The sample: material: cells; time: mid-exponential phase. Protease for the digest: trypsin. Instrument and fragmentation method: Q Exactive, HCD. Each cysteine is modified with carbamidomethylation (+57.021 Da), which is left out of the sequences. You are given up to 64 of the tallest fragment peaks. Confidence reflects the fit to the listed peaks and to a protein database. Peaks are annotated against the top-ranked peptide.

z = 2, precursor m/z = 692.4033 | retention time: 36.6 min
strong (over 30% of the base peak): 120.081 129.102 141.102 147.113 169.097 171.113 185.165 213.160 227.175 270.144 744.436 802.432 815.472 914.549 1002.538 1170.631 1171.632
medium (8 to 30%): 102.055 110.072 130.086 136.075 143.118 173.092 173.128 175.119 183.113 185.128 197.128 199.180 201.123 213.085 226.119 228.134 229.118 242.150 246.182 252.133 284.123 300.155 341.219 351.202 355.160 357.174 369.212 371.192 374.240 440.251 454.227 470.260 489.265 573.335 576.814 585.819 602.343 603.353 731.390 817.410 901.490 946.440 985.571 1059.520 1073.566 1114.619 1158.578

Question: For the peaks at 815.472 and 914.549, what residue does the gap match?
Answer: Subtraction gives 99.077, which matches the residue mass of valine (V) (99.068).

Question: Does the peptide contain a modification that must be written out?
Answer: Negative.

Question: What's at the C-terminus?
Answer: The residue is arginine (R).

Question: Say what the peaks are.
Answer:
y9	815.47
b2	171.11
y8	744.44
y10	914.55
a2	143.12
b5	470.26
y1	175.12
immonium E	102.06
y11	985.57
y12	1114.62

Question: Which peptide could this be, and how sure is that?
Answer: VAVEAVAGASIAGIR (prob. 99%)

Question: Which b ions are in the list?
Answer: b2 and b5.